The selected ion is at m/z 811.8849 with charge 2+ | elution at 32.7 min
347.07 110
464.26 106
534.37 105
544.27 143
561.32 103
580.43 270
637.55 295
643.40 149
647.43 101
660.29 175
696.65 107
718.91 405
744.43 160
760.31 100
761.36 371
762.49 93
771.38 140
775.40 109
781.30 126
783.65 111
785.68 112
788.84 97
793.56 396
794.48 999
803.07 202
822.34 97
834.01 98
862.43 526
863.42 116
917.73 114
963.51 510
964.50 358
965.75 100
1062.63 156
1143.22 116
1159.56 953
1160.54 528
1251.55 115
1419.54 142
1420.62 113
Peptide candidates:
1. GEYNPVTTNNTEVGK - firm, 99%
Mods: none | Chemical formula: C68H107N19O27 | Theoretical neutral mass: 1621.7584 Da | Intensity explained: 64% | Bonds covered: 9 of 14 | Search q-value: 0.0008 | Measured neutral mass: 1621.755 Da
Interpreted peaks: y6 at 647.43; y7 at 761.36; y8 at 862.43; y9 at 963.51; y10 at 1062.63; y11 at 1159.56; y11²⁺ at 580.43; y12²⁺ at 637.55; y13²⁺ at 718.91; y14²⁺ at 783.65; b4 at 464.26; b5 at 561.32; b6 at 660.29; b5-NH3 at 544.27; b6-NH3 at 643.40; y7-NH3 or b7-NH3 at 744.43; p-H2O²⁺ at 803.07; y7+i at 762.49; y8+i at 863.42; y9+i at 964.50; y11+i at 1160.54

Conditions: The peptides come from proteins digested with trypsin. Instrument and fragmentation method: LTQ Orbitrap Velos, CID. The fragment scans are low resolution (about ±0.5 m/z).